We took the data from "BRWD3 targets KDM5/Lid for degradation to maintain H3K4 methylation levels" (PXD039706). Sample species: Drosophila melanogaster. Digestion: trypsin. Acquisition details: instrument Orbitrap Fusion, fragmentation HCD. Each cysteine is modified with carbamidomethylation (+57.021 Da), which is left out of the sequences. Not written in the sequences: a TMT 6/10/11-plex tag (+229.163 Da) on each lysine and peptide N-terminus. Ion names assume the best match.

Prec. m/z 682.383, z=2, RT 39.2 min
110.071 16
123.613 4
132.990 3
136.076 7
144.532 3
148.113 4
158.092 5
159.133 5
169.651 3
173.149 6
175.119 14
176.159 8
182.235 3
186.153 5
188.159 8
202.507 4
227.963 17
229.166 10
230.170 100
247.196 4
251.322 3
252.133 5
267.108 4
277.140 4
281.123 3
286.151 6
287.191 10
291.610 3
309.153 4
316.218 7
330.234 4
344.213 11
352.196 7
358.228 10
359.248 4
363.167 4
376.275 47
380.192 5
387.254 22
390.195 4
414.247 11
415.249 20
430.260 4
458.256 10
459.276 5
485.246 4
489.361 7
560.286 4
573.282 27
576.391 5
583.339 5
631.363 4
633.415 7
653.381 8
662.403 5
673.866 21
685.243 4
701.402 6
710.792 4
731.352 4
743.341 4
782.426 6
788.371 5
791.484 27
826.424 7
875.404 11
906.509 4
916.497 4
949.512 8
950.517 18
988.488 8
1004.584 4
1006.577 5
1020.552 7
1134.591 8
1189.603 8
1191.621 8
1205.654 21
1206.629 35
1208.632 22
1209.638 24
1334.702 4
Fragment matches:
- 230.17: intact tag
- 316.22: a1+
- 344.21: b1+
- 359.25: y1-NH3+
- 376.28: y1+
- 430.26: a2+
- 458.26: b2+
- 489.36: y2+
- 573.28: b3+
- 576.39: y3+
- 633.42: y4+
- 673.87: parent-NH3++
- 731.35: b5+
- 788.37: b6+
- 791.48: y6+
- 875.40: b7+
- 906.51: y7+
- 988.49: b8+
- 1020.55: y8+
Peptide call: NNDGTGSLK
ID confidence: almost certain
Chemical formula: C51[13C]8H100N14[15N]2O20 | Calculated mass: 1362.7509 Da | Matched intensity: 39% | Bonds covered: 7 of 8 | Species: Drosophila melanogaster | Neutral mass: 1362.751 Da